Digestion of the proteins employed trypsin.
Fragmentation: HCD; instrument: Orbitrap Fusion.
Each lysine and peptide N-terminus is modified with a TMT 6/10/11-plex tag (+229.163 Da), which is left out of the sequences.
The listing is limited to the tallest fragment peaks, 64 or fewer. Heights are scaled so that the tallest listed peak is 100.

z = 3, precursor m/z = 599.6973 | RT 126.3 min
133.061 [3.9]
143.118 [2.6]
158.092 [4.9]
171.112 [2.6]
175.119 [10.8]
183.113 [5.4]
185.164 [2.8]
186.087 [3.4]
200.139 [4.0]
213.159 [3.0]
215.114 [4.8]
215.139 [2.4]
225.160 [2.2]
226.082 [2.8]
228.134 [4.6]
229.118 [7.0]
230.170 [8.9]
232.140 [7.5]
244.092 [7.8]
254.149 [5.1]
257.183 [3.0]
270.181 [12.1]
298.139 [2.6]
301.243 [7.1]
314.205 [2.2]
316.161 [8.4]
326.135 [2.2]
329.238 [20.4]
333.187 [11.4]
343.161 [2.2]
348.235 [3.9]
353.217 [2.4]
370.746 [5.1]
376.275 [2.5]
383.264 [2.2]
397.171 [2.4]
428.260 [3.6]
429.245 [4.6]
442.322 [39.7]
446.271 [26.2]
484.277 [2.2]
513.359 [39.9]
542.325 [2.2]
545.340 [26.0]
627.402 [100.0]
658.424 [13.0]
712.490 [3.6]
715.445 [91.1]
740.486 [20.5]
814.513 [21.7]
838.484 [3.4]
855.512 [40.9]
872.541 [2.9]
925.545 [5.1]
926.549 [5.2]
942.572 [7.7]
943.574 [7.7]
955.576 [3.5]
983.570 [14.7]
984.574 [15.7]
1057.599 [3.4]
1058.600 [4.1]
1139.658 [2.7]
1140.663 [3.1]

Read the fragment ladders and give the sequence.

Precursor m/z 599.6973, charge 3+, neutral mass 1796.070 Da.

Stepping through the y ions from the C-terminus, beginning from water plus a proton (19.018):
y1 175.119: +156.101 = R
y2 232.140: +57.021 = G
y3 333.187: +101.047 = T
y4 446.271: +113.084 = L/I
y5 545.340: +99.069 = V
y6 658.424: +113.084 = L/I
y7 715.445: +57.021 = G
y8 814.513: +99.068 = V
y9 942.572: +128.059 = Q
y10 1057.599: +115.027 = D
Subtract the last y ion from the whole peptide (MH+): 739.48 = an open gap

From the N-terminus, the b series, with one proton (1.007) as its origin:
b1 329.238: +328.231 = V with the terminal +229.16
b2 442.322: +113.084 = L/I
b3 513.359: +71.037 = A
b4 627.402: +114.043 = N
b5 740.486: +113.084 = L/I
b6 855.512: +115.026 = D
b7 983.570: +128.058 = Q
b? 1139.658: +156.088 = a mass that would fit R, or G + V

Sequence matched: VIANLDQVGLVLTGR (theoretical mass 1796.072 Da). Caveat: nothing in these steps tells L from I.

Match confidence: very high, 99%
Fragment matches: 175.119 y1, 232.140 y2, 333.187 y3, 446.271 y4, 545.340 y5, 658.424 y6, 715.445 y7, 814.513 y8, 942.572 y9, 1057.599 y10, 329.238 b1, 442.322 b2, 513.359 b3, 627.402 b4, 740.486 b5, 855.512 b6, 983.570 b7, 1139.658 b9, 158.092 y1-NH3, 215.114 y2-NH3, 316.161 y3-NH3, 428.260 y4-H2O, 429.245 y4-NH3, 925.545 y9-NH3, 838.484 b6-NH3, 301.243 a1, 712.490 a5, 955.576 a7, 143.118 int. GL-CO, 171.112 int. GL, 185.164 int. LV-CO, 186.087 int. AN, 200.139 int. NL-CO, 213.159 int. LV, 215.139 int. LT, 228.134 int. NL, 229.118 int. LD, 244.092 int. DQ, 270.181 int. VGL, 314.205 int. VLT, 343.161 int. NLD, 383.264 int. GLVL, 230.170 cleaved tag, 926.549 y9-NH3 13C, 943.574 y9 13C, 984.574 b7 13C, 1058.600 y10 13C, 1140.663 b9 13C